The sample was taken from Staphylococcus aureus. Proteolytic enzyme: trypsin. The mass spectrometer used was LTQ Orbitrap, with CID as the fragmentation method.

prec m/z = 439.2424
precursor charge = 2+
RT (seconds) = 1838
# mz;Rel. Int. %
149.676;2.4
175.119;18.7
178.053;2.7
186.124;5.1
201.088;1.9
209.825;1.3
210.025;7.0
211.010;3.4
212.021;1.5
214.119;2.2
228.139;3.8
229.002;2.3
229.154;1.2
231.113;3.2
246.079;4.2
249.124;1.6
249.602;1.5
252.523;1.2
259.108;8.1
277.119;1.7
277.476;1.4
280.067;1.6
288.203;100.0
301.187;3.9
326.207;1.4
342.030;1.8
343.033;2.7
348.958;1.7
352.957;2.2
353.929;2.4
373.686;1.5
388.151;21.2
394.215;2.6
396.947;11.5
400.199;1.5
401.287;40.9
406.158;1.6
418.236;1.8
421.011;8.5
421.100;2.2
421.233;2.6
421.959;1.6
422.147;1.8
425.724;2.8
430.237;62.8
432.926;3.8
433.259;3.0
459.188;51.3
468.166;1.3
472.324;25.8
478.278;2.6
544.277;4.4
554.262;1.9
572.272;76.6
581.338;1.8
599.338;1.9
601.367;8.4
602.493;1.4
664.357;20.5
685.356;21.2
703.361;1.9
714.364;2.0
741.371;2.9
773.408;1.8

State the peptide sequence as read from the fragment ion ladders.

A neutral mass of 876.470 Da follows from the precursor at m/z 439.2424 with charge 2+.

y ladder, starting at 19.018 for water plus a proton, read from the C-terminus:
y1 175.119: +156.101 = R
y2 288.203: +113.084 = L/I
y3 401.287: +113.084 = L/I
y4 472.324: +71.037 = A
y5 601.367: +129.043 = E
Delta mass, final y ion to intact peptide (MH+): 276.11 = a gap, perhaps E + F

The b ions, taken from the N-terminus, build up from a proton (1.007):
b2 277.119: +276.112 = a gap, perhaps E + F
b3 406.158: +129.039 = E
b? 703.361: +297.203 = a stretch of undetermined residues
The last b ion falls 156.11 short of MH+ minus water, which corresponds to R

These singly charged ions give only part of the sequence: <276.112>EALLR. Read L as L or I.

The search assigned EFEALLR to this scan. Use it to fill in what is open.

EF weighs 276.111, for the gap of 276.112.
Peptide mass: 876.471 Da (calculated).

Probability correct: 0.98
Peaks accounted for: y(1) = 175.119, internal EA = 201.088, a(2) = 249.124, b(2)-H2O = 259.108, b(2) = 277.119, y(2) = 288.203, y(5)(2+) = 301.187, b(3)-H2O = 388.151, y(3) = 401.287, b(3) = 406.158, parent-H2O(2+) = 430.237, b(4)-H2O = 459.188, y(4) = 472.324, b(5)-H2O = 572.272, y(5) = 601.367, b(6)-H2O = 685.356, b(6) = 703.361